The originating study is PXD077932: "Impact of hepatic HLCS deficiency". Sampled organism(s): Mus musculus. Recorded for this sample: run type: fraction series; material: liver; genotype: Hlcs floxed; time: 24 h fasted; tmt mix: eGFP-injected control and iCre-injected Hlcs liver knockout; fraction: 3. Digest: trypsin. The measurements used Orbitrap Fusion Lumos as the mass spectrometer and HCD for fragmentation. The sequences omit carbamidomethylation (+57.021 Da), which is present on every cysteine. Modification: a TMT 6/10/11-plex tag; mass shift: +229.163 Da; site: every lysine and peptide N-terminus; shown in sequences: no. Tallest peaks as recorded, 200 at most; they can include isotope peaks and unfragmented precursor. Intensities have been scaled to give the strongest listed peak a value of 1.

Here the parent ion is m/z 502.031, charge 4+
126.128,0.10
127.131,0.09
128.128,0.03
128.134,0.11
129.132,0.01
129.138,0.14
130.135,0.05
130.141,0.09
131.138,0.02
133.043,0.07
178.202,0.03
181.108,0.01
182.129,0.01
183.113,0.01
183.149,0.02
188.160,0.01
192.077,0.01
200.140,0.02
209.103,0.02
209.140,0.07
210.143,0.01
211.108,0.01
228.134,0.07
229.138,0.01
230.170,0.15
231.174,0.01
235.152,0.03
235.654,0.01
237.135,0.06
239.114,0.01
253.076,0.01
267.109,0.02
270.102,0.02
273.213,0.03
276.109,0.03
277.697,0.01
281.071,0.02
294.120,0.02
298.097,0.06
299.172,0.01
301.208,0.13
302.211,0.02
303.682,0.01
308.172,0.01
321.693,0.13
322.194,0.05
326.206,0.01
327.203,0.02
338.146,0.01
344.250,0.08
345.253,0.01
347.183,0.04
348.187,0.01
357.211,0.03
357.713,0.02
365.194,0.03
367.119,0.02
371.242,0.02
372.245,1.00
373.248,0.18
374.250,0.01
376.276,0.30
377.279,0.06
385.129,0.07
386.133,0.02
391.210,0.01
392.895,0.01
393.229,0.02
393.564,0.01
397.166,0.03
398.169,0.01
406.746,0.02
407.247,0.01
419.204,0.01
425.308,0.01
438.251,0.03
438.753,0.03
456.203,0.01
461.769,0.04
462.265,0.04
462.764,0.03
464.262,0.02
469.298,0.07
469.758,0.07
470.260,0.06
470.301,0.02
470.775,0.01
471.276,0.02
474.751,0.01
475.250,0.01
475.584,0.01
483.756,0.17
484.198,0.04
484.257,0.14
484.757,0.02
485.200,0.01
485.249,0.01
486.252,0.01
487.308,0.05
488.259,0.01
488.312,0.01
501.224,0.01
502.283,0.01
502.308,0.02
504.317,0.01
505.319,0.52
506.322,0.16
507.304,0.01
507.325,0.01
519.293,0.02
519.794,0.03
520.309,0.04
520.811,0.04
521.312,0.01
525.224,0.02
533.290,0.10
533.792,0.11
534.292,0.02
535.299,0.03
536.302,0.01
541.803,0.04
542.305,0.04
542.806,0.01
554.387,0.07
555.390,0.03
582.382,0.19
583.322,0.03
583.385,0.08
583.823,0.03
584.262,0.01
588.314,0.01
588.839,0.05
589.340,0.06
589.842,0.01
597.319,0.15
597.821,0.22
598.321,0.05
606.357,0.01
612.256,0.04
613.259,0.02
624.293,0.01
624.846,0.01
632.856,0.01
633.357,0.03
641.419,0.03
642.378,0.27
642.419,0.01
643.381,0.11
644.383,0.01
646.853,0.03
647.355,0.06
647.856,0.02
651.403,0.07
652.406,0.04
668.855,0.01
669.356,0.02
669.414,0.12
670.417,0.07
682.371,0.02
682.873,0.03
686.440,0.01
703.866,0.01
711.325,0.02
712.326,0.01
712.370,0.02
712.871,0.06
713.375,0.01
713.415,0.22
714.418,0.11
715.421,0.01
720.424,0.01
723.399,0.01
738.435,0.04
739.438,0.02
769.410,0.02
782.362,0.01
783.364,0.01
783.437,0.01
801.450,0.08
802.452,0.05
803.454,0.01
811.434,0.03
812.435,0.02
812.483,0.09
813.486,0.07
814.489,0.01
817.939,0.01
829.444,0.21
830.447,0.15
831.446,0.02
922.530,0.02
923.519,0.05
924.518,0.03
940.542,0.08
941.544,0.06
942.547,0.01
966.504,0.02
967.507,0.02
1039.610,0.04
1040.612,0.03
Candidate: AAPISCHVQVAHEK
Certainty: secure, 99%
Explained intensity: 85% | Bond coverage: 13 of 13 | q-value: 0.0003 | From protein: Glucokinase regulatory protein (Gckr, Q91X44) | Position in protein: 554-567 | Residues whose order the peaks leave open: none
Peak annotations:
376.276 → y1
505.319 → y2
642.378 → y3
321.693 → y3++
713.415 → y4
357.211 → y4++
812.483 → y5
406.746 → y5++
940.542 → y6
470.775 → y6++
1039.610 → y7
520.309 → y7++
588.839 → y8++
392.895 → y8+++
668.855 → y9++
712.370 → y10++
475.250 → y10+++
301.208 → b1
372.245 → b2
469.298 → b3
582.382 → b4
669.414 → b5
829.444 → b6
966.504 → b7
483.756 → b7++
533.290 → b8++
597.319 → b9++
646.853 → b10++
682.371 → b11++
487.308 → y2-H2O
922.530 → y6-H2O
923.519 → y6-NH3
461.769 → y6-H2O++
462.265 → y6-NH3++
651.403 → b5-H2O
811.434 → b6-H2O
474.751 → b7-H2O++
588.314 → b9-H2O++
273.213 → a1
344.250 → a2
554.387 → a4
641.419 → a5
801.450 → a6
181.108 → int. AH-CO
200.140 → int. VQ-CO
209.103 → int. AH
209.140 → int. HV-CO
228.134 → int. VQ
237.135 → int. HV
239.114 → int. HE-CO
267.109 → int. HE
270.102 → int. CH-CO
298.097 → int. CH
299.172 → int. QVA
308.172 → int. VAH
327.203 → int. VQV
338.146 → int. AHE
365.194 → int. HVQ
367.119 → int. SCH-H2O
385.129 → int. SCH
397.166 → int. CHV
464.262 → int. HVQV
484.198 → int. SCHV
525.224 → int. CHVQ
133.043 → immonium C(cam)
230.170 → intact tag
126.128 → reporter ion
127.131 → reporter ion
128.128 → reporter ion
128.134 → reporter ion
129.132 → reporter ion
129.138 → reporter ion
130.135 → reporter ion
130.141 → reporter ion
131.138 → reporter ion
210.143 → int. HV-CO isotope
229.138 → int. VQ isotope
231.174 → intact tag isotope
302.211 → b1 isotope
322.194 → y3++ isotope
345.253 → a2 isotope
357.713 → y4++ isotope
373.248 → b2 isotope
374.250 → b2 2nd isotope
377.279 → y1 isotope
386.133 → int. SCH isotope
398.169 → int. CHV isotope
407.247 → y5++ isotope
462.764 → y6-NH3++ isotope
470.301 → b3 isotope
475.584 → y10+++ isotope
484.257 → b7++ isotope
484.757 → b7++ 2nd isotope
485.200 → int. SCHV isotope
488.312 → y2-H2O isotope
506.322 → y2 isotope
507.325 → y2 2nd isotope
520.811 → y7++ isotope
521.312 → y7++ 2nd isotope
533.792 → b8++ isotope
534.292 → b8++ 2nd isotope
555.390 → a4 isotope
583.385 → b4 isotope
589.340 → y8++ isotope
589.842 → y8++ 2nd isotope
597.821 → b9++ isotope
598.321 → b9++ 2nd isotope
642.419 → a5 isotope
643.381 → y3 isotope
644.383 → y3 2nd isotope
652.406 → b5-H2O isotope
670.417 → b5 isotope
714.418 → y4 isotope
715.421 → y4 2nd isotope
802.452 → a6 isotope
803.454 → a6 2nd isotope
812.435 → b6-H2O isotope
813.486 → y5 isotope
814.489 → y5 2nd isotope
830.447 → b6 isotope
831.446 → b6 2nd isotope
924.518 → y6-NH3 isotope
941.544 → y6 isotope
942.547 → y6 2nd isotope
967.507 → b7 isotope
1040.612 → y7 isotope